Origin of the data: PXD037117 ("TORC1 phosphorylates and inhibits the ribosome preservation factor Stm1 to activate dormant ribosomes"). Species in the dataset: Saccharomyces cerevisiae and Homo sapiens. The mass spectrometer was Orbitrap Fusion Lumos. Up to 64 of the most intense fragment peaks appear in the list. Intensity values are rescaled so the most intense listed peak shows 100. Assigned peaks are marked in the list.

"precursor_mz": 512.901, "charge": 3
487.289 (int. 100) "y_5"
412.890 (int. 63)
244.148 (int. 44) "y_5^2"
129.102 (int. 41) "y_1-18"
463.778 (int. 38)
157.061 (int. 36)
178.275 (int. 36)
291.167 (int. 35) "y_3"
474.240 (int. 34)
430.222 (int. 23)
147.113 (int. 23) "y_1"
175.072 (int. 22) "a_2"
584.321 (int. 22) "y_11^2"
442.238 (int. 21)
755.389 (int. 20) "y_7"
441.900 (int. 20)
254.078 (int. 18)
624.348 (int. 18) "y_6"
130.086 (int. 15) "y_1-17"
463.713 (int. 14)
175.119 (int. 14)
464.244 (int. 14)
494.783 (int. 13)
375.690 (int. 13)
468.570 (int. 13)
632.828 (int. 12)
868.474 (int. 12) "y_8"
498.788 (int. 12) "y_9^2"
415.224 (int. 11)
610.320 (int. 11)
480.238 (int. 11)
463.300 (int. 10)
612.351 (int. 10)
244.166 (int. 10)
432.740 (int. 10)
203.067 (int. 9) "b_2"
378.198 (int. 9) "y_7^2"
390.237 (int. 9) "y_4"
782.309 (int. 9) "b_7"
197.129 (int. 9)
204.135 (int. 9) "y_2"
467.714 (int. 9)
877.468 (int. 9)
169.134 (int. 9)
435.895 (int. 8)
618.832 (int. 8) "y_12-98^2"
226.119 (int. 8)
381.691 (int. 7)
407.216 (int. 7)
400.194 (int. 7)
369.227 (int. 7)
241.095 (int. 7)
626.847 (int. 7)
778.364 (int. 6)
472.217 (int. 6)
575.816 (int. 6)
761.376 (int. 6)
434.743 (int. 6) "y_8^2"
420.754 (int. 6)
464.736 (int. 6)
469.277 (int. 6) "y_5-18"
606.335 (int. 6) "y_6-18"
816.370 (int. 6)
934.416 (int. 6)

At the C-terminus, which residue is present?
Lysine, written K.

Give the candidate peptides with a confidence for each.
DSS[Phospho]GNKIMHPVSGK (0.95)